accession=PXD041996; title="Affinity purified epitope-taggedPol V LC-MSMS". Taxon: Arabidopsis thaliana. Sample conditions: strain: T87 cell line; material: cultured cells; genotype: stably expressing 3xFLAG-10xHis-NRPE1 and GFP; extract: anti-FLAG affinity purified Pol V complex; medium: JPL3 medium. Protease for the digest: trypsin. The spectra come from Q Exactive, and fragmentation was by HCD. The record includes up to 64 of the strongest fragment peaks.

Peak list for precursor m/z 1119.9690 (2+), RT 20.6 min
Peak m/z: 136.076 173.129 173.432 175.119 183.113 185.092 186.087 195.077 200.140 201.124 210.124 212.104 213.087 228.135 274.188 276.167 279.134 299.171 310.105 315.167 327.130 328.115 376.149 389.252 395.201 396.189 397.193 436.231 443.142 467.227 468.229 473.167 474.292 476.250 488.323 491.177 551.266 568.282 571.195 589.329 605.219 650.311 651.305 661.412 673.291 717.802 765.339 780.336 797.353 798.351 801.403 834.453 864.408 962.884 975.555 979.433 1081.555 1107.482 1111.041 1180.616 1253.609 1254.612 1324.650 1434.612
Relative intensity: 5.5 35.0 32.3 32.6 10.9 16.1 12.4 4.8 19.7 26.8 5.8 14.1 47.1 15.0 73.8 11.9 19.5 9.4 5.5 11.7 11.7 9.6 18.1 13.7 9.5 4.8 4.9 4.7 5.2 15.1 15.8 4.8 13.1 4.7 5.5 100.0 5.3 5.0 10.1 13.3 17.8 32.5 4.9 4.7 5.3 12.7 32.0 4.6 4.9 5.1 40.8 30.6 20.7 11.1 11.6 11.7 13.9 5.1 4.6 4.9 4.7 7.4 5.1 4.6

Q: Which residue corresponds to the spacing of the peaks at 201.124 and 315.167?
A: The residue mass of asparagine (N) is 114.043, which matches the gap of 114.043.

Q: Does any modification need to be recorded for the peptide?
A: Nope.

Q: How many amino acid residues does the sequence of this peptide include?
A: Number of residues: 20.

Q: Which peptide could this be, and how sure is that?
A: SLNPDYDPDDQDVDSSSDVR (99%)

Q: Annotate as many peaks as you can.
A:
136.076 imm Y
173.129 a2
175.119 y1
183.113 b2-18
201.124 b2
274.188 y2
315.167 b3
327.130 int. NPD
328.115 int. DPD
376.149 int. PDY
443.142 int. DPDD
476.250 y4
491.177 int. PDYD
650.311 y6
673.291 b6-17
717.802 y13^2+
765.339 y7
864.408 y8
962.884 y17^2+
979.433 y9
1434.612 y13

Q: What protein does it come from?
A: pyruvate dehydrogenase (acetyl-transferring) (AT9943_LOCUS8484, A0A7G2EFE5), residues 407 to 426; number of other genes with the same peptide: 1.

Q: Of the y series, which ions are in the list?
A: y1, y2, y4, y6, y7, y8, y9, y13 and y17.

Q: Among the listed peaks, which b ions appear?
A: b2 and b3.